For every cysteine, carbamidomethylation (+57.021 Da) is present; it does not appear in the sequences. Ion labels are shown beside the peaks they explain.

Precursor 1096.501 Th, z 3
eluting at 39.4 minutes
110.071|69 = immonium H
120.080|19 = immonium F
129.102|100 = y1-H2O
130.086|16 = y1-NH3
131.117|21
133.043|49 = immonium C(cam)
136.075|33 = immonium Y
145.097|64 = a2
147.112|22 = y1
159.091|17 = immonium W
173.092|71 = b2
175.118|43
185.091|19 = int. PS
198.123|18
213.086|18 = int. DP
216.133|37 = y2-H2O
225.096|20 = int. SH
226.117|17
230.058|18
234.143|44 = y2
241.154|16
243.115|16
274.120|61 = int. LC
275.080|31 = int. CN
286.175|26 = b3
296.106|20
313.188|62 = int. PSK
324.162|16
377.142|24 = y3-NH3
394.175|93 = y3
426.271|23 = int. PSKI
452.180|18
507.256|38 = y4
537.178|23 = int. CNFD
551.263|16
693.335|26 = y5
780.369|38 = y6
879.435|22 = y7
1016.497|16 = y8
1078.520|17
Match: TALCNFDPSKICYQEQTQSHVSWLCSK
P(correct): 90%
Next best: n/a
Elemental formula: C141H215N39O46S3; Bond coverage: 10 of 26; Measured neutral mass: 3286.481 Da

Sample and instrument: Experimental condition: run type: standard. Peptides were fragmented with HCD. Material: synthetic peptides.